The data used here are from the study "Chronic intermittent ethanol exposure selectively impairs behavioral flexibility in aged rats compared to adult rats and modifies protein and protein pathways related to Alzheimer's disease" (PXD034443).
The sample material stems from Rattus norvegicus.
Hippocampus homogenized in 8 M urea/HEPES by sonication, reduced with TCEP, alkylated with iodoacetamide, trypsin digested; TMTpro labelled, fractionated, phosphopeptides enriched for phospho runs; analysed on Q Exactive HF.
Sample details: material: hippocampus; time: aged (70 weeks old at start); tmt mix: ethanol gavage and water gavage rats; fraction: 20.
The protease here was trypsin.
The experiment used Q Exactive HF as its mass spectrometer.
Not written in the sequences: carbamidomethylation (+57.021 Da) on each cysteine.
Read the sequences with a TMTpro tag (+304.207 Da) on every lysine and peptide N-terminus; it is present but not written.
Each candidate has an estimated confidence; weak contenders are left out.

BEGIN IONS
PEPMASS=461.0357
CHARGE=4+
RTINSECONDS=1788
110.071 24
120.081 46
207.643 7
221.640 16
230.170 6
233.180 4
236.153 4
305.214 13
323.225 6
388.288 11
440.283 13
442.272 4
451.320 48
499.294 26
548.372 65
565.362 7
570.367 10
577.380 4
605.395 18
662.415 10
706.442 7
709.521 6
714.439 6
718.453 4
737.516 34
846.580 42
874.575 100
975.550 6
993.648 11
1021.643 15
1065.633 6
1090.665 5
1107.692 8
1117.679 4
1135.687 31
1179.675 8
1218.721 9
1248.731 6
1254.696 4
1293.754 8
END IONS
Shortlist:
1. KHFNTGPK	almost certain
Modified residues: only the fixed ones; Theoretical neutral mass: 1840.1141 Da; Precursor error: -0.2 ppm; Share of listed intensity explained: 74%; Backbone bonds with an ion: 7 of 7; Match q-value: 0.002; Neutral mass: 1840.114 Da
Fragment ions:
110.071  H immonium
120.081  F immonium
305.214  whole tag
451.320  y1
548.372  y2
605.395  y3
706.442  y4
709.521  a1
737.516  b1
846.580  a2
874.575  b2
993.648  a3
1021.643  b3
1107.692  a4
1117.679  b4-H2O
1135.687  b4
1218.721  b5-H2O
1293.754  b6